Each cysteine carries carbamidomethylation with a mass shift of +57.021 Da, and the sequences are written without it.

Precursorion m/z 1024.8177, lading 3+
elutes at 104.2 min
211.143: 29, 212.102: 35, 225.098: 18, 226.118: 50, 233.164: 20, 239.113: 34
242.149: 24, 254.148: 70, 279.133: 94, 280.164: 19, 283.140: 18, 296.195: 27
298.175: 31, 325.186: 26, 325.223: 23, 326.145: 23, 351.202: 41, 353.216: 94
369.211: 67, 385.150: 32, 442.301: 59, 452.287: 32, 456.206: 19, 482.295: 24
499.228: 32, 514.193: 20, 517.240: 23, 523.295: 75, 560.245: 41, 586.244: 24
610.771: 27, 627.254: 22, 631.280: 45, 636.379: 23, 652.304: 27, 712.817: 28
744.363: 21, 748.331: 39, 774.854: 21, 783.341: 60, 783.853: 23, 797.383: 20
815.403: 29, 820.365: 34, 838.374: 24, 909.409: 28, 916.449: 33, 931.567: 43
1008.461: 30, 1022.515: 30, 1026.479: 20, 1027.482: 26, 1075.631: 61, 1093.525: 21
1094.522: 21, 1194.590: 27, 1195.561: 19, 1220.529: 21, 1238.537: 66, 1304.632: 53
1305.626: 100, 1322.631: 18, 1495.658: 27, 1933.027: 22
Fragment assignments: y2 +PY 279.133, y4 +HT 517.240, y7 +SFS 838.374, y8 +A 909.409, y10 +AL 1093.525, y11 +T 1194.590, y12 +Q 1322.631, b7 652.304, b8 +M 783.341, b10 +PQ 1008.461, b12 +TE 1238.537, b13(2+) +W 712.817, b14 +A 1495.658, b14(2+) 748.331, b15(2+) +A 783.853, y4-18 499.228, y7-18 820.365, y12-18 1304.632, y12-17 1305.626, b3-18 226.118, b4-18 325.186, b12-18 1220.529, b12-18(2+) 610.771, b15-18(2+) 774.854, int SH 225.098, int HT 239.113, int LQ 242.149, int SHT 326.145, int PQTE 456.206, y10 isotope 1094.522
Ranked matches:
  GVSVGHDMPQTEWAAALQTALASFSHTPY [99%]
Modified residues: none | Molecular formula: C137H202N36O43S | Monoisotopic mass: 3071.4447 Da | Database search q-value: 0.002 | Protein match: Glutathionylspermidine synthase pre-ATP-grasp-like domain-containing protein (NITMOv2_4077, A0A0K2GHR0) | Peptide ends: one end was not made by the enzyme

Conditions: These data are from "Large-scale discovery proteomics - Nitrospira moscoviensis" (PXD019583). This sample is of Nitrospira moscoviensis origin. Digested with trypsin. Instrument = Q Exactive.